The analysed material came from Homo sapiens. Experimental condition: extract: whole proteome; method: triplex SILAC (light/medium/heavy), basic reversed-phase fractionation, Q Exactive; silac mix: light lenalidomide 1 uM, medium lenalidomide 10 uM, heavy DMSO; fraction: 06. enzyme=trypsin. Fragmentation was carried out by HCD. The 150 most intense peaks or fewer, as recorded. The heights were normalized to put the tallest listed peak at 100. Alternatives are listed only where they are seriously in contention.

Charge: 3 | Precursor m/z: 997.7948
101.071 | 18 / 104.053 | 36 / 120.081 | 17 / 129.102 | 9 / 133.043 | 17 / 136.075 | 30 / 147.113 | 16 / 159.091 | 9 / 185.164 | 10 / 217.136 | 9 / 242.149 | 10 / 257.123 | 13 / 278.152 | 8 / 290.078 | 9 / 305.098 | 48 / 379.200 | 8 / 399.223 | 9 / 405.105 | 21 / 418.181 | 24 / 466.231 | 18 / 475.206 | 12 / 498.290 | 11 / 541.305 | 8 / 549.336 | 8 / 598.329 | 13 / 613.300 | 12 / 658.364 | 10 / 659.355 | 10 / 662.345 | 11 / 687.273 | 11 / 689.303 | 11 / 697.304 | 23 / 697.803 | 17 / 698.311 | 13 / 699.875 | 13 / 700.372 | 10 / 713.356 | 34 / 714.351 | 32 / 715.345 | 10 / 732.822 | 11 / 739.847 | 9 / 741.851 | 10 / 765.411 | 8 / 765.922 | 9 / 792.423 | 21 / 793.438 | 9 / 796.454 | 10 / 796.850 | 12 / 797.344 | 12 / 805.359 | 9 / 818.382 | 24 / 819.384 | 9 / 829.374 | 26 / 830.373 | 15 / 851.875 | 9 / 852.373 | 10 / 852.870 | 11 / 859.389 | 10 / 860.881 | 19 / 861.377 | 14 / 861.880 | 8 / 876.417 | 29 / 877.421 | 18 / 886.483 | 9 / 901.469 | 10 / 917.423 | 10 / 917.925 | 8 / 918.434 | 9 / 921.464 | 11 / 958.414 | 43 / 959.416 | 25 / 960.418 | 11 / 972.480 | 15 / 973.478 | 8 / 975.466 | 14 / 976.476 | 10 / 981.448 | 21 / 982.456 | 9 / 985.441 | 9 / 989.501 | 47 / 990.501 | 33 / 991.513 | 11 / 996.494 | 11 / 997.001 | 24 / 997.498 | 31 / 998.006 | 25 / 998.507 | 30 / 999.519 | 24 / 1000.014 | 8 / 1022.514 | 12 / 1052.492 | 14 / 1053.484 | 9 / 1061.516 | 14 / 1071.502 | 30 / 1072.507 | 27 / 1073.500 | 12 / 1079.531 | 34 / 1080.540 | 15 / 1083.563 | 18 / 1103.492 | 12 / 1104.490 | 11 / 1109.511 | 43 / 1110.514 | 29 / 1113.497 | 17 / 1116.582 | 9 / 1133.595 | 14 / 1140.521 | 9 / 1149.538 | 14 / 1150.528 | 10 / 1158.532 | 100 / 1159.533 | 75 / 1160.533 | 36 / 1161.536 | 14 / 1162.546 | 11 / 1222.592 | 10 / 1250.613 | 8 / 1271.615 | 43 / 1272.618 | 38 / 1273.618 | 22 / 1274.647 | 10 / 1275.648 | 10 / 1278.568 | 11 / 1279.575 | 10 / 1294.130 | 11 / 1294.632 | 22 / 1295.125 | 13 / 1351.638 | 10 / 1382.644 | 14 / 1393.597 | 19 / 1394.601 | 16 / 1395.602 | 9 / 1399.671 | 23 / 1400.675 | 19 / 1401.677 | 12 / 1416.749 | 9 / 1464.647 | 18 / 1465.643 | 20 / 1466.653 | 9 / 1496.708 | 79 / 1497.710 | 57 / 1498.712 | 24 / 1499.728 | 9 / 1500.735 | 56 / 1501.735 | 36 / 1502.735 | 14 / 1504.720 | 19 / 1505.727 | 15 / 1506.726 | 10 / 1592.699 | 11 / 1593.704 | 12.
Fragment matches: 147.113 y1 +K, 278.152 y2 +M, 379.200 y3 +T, 466.231 y4 +S, 613.300 y5 +F, 829.374 y7 +DT, 958.414 y8 +E, 1071.502 y9 +L, 1158.532 y10 +S, 1271.615 y11 +L, 1399.671 y12 +Q, 598.329 b5, 713.356 b6 +D, 876.417 b7 +Y, 989.501 b8 +L, 1149.538 b9 +C[Carbamidomethyl], 1278.568 b10 +E, 1393.597 b11 +D, 697.304 b11(2+), 1464.647 b12 +A, 732.822 b12(2+), 1592.699 b13 +Q, 796.850 b13(2+), 860.881 b14(2+) +Q, 917.423 b15(2+) +L, 129.102 y1-H2O, 1140.521 y10-H2O, 1382.644 y12-NH3, 859.389 b7-NH3, 972.480 b8-NH3, 851.875 b14-H2O(2+), 101.071 a1, 242.149 int QL, 257.123 int QQ, 290.078 int C[Carbamidomethyl]E, 405.105 int C[Carbamidomethyl]ED, 104.053 immonium M, 120.081 immonium F, 133.043 immonium C(cam), 136.075 immonium Y, 697.803 b11(2+) isotope, 830.373 y7 isotope, 852.373 b14-H2O(2+) isotope, 852.870 b14-H2O(2+) 2nd isotope, 861.377 b14(2+) isotope, 861.880 b14(2+) 2nd isotope, 877.421 b7 isotope, 917.925 b15(2+) isotope, 918.434 b15(2+) 2nd isotope, 959.416 y8 isotope, 960.418 y8 2nd isotope, 973.478 b8-NH3 isotope, 990.501 b8 isotope, 991.513 b8 2nd isotope, 1072.507 y9 isotope, 1159.533 y10 isotope, 1160.533 y10 2nd isotope, 1161.536 y10 3rd isotope, 1272.618 y11 isotope, 1273.618 y11 2nd isotope, 1279.575 b10 isotope, 1394.601 b11 isotope, 1395.602 b11 2nd isotope, 1400.675 y12 isotope, 1401.677 y12 2nd isotope, 1465.643 b12 isotope, 1466.653 b12 2nd isotope, 1593.704 b13 isotope
Potential peptides:
  QRELADYLC[Carbamidomethyl]EDAQQLSLEDTFSTMK | firm
Chemical formula: C126H199N33O47S2; Share of listed intensity explained: 50%; Taxon: Homo sapiens; Precursor neutral mass: 2990.363 Da; Order not fixed by the main ion series: Q1-A5, D19-T20